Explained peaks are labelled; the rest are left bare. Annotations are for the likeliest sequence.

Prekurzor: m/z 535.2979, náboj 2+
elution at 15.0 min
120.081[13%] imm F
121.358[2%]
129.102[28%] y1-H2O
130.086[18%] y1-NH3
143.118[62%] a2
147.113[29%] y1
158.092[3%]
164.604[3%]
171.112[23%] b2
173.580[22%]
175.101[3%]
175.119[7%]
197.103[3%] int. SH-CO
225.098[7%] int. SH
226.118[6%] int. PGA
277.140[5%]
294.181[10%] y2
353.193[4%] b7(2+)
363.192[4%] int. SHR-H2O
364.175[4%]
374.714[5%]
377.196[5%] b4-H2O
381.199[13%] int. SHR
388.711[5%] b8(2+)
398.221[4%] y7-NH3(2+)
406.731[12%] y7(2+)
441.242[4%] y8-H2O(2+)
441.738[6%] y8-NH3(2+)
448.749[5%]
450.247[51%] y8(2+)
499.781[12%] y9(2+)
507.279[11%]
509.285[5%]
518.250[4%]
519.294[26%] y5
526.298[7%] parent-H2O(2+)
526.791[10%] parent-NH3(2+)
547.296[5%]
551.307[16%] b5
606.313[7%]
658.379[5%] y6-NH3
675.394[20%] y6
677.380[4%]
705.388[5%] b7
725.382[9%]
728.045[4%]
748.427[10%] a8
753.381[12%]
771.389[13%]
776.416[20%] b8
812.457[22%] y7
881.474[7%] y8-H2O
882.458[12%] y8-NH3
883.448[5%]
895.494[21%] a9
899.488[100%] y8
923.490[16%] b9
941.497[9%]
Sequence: AVSHRPGAFK (0.99)
Formula: C48H76N16O12; Theoretical neutral mass: 1068.5829 Da; Explained intensity: 81%; Cleavages seen: 8 of 9; Protein match: Myeloid-derived growth factor (Mydgf, Q9CPT4); Protein's organism: Mus musculus; Residues the ladder does not order: P6-G7

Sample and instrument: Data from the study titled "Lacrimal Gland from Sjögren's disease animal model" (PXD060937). Derived from Mus musculus. Conditions of this sample: material: lacrimal gland; strain: NOR/LtJ (NOD-derived); health: Sjögren's disease model (dry eye); time: 38 weeks of age; extract: urea lysate, S-Trap tryptic digest. The proteins underwent trypsin digestion. Peptides were fragmented with HCD and the spectra were recorded on Orbitrap Fusion ETD.